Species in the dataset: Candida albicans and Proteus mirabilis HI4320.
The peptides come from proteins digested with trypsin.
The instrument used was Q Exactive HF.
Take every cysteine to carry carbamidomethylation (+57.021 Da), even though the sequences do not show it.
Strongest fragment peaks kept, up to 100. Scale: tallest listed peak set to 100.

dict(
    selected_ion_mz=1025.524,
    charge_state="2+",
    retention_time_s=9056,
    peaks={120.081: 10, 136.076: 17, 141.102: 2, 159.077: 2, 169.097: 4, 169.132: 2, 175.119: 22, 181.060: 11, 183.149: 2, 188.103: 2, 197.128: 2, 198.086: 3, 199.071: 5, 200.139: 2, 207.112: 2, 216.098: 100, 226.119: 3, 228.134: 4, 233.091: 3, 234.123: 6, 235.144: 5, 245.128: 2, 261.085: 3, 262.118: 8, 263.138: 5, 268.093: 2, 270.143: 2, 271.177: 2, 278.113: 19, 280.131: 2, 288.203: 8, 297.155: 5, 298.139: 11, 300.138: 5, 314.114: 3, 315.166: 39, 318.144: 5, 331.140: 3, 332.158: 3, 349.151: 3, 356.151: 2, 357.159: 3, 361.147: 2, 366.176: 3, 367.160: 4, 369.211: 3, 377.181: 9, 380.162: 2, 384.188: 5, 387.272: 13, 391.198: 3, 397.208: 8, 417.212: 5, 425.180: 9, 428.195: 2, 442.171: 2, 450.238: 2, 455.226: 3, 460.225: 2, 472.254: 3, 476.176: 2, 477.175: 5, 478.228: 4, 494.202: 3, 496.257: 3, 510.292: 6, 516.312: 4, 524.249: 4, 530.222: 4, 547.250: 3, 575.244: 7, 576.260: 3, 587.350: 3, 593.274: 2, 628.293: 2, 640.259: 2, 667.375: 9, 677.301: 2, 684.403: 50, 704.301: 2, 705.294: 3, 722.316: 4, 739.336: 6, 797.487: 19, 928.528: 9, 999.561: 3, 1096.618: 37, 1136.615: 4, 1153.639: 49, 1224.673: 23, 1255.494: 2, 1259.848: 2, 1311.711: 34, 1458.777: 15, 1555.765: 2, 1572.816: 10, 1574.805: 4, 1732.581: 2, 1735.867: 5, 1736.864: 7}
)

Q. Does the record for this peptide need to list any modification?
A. No modification to report.

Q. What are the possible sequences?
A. SQVYNFSAGPAMLPAEVLR - near certain, 99%

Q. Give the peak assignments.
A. 120.081 -> F immonium, 136.076 -> Y immonium, 141.102 -> internal PA-CO, 159.077 -> internal SA, 169.097 -> internal PA, 175.119 -> y1, 188.103 -> a2, 198.086 -> b2-H2O, 199.071 -> b2-NH3, 200.139 -> internal QV-CO, 216.098 -> b2, 226.119 -> internal AGP, 228.134 -> internal QV, 234.123 -> internal NF-CO, 235.144 -> internal VY-CO, 262.118 -> internal NF, 263.138 -> internal VY, 271.177 -> y2-NH3, 278.113 -> internal YN, 288.203 -> y2, 297.155 -> b3-H2O, 298.139 -> b3-NH3, 300.138 -> internal PAM, 315.166 -> b3, 331.140 -> internal NFS-H2O, 349.151 -> internal NFS, 357.159 -> internal GPAM, 377.181 -> internal VYN, 387.272 -> y3, 391.198 -> internal QVY, 397.208 -> internal PAEV, 425.180 -> internal YNF, 450.238 -> a4, 478.228 -> b4, 510.292 -> internal PAEVL, 516.312 -> y4, 524.249 -> internal VYNF, 575.244 -> b5-NH3, 587.350 -> y5, 667.375 -> y6-NH3, 684.403 -> y6, 722.316 -> b6-NH3, 739.336 -> b6, 797.487 -> y7, 928.528 -> y8, 999.561 -> y9, 1096.618 -> y10, 1136.615 -> y11-NH3, 1153.639 -> y11, 1224.673 -> y12, 1311.711 -> y13, 1458.777 -> y14, 1572.816 -> y15, 1735.867 -> y16, 1736.864 -> y16 isotope

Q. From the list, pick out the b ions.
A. b2, b3, b4 and b6.

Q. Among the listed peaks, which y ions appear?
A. y1, y2, y3, y4, y5, y6, y7, y8, y9, y10, y11, y12, y13, y14, y15 and y16.